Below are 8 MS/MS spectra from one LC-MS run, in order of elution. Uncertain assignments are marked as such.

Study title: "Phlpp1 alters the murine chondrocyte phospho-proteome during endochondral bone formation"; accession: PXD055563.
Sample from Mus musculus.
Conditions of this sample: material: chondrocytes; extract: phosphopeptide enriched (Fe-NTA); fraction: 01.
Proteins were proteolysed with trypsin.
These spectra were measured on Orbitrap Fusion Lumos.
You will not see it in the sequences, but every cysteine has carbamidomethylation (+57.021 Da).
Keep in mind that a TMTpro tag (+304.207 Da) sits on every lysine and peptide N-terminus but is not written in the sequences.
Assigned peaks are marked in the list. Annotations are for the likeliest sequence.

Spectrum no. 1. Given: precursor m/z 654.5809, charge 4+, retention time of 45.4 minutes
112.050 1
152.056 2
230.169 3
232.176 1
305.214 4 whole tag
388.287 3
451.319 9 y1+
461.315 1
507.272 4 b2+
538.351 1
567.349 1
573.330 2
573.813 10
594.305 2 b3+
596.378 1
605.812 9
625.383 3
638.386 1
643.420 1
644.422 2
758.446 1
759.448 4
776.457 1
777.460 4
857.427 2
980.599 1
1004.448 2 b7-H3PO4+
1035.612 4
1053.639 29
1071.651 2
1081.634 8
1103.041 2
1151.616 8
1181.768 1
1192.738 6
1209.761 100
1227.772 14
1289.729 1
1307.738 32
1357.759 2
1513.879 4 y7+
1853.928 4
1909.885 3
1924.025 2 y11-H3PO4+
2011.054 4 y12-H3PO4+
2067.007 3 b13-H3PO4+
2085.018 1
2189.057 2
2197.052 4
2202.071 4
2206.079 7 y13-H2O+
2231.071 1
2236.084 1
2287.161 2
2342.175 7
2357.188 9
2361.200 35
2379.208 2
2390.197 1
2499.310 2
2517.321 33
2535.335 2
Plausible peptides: {"SDSPES(ph)DTEREKDK": "85%", "something else": "15%"}
PTMs: phosphorylation on S6
Calculated mass: 2614.2945 Da
Error: -0.0 ppm
Protein match: Pre-mRNA-processing factor 40 homolog A (Prpf40a, Q9R1C7)

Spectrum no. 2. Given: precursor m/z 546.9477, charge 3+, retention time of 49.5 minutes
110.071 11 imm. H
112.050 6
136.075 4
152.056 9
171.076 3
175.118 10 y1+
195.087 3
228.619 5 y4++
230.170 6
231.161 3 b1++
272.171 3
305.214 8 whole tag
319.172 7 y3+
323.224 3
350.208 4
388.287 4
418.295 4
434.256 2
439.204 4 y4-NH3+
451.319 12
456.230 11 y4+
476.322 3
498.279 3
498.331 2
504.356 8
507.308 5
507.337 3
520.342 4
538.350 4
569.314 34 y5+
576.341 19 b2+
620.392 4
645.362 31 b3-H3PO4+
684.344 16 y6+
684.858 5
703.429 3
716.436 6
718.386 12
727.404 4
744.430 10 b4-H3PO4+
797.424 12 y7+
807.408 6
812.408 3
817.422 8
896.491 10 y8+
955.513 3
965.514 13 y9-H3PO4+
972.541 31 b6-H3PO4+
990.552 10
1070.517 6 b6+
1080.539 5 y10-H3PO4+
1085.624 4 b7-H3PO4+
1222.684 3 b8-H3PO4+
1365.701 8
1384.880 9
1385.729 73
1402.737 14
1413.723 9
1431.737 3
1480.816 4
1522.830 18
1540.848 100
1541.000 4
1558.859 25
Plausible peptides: {"RDS(ph)VLDIHGSR": "99%"}
PTMs: phosphorylation on S3
Calculated mass: 1637.8211 Da
Error: +0.1 ppm
Protein match: 182 kDa tankyrase-1-binding protein (Tnks1bp1, P58871)

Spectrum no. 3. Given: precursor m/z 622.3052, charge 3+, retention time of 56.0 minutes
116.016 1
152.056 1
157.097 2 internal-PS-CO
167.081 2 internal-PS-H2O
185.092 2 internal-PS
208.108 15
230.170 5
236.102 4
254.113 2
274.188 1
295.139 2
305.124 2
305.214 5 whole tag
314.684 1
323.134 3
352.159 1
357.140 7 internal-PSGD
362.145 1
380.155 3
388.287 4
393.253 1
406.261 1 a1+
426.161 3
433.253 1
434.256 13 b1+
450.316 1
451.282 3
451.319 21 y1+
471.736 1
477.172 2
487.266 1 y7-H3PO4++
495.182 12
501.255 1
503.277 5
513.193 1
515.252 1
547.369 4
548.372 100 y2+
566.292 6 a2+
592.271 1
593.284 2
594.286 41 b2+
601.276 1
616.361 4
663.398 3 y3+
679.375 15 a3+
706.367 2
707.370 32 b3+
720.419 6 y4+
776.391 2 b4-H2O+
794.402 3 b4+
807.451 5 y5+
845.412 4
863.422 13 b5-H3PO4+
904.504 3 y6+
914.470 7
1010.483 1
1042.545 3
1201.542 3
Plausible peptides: {"ECISS(ph)PSGDPK": "99%"}
PTMs: phosphorylation on S5
Calculated mass: 1863.8935 Da
Error: +0.2 ppm
Protein match: Transcription factor IIIB 90 kDa subunit (Brf1, Q8CFK2)

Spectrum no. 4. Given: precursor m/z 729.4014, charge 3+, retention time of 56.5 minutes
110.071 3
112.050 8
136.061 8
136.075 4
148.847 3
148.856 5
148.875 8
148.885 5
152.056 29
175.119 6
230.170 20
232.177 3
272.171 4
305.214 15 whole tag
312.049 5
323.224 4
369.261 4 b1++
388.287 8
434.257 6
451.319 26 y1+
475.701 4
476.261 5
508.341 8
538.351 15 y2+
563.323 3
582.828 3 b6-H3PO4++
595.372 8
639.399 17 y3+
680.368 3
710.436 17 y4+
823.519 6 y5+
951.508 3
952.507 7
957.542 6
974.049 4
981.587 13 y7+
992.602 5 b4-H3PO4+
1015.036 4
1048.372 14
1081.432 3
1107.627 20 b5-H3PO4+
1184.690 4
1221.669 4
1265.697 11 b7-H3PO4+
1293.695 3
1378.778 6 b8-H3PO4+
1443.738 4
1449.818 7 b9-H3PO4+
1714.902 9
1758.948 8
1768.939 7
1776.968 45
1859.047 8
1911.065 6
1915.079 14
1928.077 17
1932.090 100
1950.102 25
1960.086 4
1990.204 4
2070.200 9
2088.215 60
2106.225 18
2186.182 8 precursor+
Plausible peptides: {"KEGS(ph)DGTLATSK": "98%"}
PTMs: phosphorylation on S4
Calculated mass: 2185.1813 Da
Error: +0.5 ppm
Protein match: Signal recognition particle receptor subunit alpha (Srpra, Q9DBG7)

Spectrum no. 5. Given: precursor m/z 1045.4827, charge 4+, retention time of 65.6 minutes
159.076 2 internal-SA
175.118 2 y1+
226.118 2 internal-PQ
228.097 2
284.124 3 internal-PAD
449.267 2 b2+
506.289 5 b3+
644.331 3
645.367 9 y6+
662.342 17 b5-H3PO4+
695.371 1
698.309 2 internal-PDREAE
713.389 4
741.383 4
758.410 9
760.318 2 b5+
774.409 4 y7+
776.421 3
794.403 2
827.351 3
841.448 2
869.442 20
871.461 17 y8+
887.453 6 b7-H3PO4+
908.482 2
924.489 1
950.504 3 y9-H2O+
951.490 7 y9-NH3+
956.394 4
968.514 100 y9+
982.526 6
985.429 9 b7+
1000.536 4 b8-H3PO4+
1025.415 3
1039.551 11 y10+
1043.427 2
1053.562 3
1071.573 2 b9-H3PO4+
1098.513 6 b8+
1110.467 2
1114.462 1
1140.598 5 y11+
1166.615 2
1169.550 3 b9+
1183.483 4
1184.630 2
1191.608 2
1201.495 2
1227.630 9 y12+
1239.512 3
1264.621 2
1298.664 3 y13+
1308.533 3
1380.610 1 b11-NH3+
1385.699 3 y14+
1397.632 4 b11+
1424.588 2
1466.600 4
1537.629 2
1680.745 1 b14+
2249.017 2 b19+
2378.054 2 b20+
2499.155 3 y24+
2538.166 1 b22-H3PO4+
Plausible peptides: {"GSGSS(ph)PQLANNPADPDREAEEESASASTAPPEGTQLAR": "75%", "GSGS(ph)SPQLANNPADPDREAEEESASASTAPPEGTQLAR": "20%"}
Same sequence; the site is what is uncertain.
Protein match: Msx2-interacting protein (Spen, Q62504)

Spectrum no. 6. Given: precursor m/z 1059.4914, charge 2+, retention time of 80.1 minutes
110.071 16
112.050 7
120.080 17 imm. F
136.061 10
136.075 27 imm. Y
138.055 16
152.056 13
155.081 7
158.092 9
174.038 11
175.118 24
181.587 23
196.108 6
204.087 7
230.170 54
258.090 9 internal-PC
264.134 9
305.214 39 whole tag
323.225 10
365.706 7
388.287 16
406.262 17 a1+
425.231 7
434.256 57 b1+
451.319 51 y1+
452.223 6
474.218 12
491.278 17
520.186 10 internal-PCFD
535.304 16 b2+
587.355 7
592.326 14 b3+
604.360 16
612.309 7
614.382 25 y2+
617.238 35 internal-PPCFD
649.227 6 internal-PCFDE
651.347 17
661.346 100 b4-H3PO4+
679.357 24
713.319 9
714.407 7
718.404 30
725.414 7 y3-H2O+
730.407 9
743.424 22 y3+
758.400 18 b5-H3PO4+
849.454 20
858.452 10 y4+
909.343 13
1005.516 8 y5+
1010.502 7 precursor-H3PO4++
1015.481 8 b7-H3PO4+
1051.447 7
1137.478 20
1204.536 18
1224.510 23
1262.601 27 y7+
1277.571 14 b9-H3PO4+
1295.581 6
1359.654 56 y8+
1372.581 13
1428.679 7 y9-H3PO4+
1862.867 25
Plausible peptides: {"ETGS(ph)PPCFDEYK": "99%"}
PTMs: phosphorylation on S4
Calculated mass: 2116.9674 Da
Error: +0.4 ppm
Protein match: PR domain zinc finger protein 2 (Prdm2, A2A7B5)

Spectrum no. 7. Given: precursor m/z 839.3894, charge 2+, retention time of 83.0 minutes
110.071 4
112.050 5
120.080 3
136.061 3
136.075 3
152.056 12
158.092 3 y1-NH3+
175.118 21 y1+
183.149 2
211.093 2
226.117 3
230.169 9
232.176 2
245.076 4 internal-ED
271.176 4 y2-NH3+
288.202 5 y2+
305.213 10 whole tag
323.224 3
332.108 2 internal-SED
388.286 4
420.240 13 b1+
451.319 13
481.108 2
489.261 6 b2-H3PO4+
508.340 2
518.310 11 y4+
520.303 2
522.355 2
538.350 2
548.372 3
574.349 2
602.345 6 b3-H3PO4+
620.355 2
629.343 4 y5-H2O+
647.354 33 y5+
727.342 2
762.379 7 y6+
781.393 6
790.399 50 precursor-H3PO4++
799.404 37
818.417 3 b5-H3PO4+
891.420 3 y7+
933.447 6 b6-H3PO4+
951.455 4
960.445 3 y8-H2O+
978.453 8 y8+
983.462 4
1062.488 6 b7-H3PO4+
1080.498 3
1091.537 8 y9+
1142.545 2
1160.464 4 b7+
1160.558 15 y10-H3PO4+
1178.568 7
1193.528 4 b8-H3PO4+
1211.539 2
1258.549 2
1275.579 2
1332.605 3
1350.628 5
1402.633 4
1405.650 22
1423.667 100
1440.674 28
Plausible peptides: {"DS(ph)ISEDEMVLR": "99%"}
PTMs: phosphorylation on S2
Calculated mass: 1676.7653 Da
Error: -0.6 ppm
Protein match: WD and tetratricopeptide repeats protein 1 (Wdtc1, Q80ZK9)

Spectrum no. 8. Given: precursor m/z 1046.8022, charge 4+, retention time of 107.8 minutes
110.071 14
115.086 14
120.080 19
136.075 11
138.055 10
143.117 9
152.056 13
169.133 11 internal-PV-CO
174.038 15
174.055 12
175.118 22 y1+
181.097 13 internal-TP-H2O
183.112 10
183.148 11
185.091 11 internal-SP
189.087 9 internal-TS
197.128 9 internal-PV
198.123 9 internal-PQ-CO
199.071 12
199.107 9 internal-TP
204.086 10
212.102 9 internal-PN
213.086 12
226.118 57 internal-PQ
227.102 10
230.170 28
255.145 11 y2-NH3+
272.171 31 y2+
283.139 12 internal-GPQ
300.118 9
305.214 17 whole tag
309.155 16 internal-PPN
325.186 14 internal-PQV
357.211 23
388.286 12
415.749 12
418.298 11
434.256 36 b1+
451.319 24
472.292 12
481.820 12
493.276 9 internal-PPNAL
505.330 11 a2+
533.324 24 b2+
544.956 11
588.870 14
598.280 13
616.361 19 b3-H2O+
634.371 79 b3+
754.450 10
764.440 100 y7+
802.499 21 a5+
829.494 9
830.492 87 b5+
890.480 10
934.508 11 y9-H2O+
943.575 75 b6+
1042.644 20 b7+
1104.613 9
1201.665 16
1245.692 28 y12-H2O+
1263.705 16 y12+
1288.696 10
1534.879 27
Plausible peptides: {"EVTPVLVAQTQSSGPQTSTTPQVLS(ph)PTITSPPNALPR": "25%", "EVTPVLVAQTQSSGPQTSTTPQVLSPTITS(ph)PPNALPR": "25%", "EVTPVLVAQTQSSGPQTSTT(ph)PQVLSPTITSPPNALPR": "10%", "something else": "40%"}
Same sequence; the site is what is uncertain.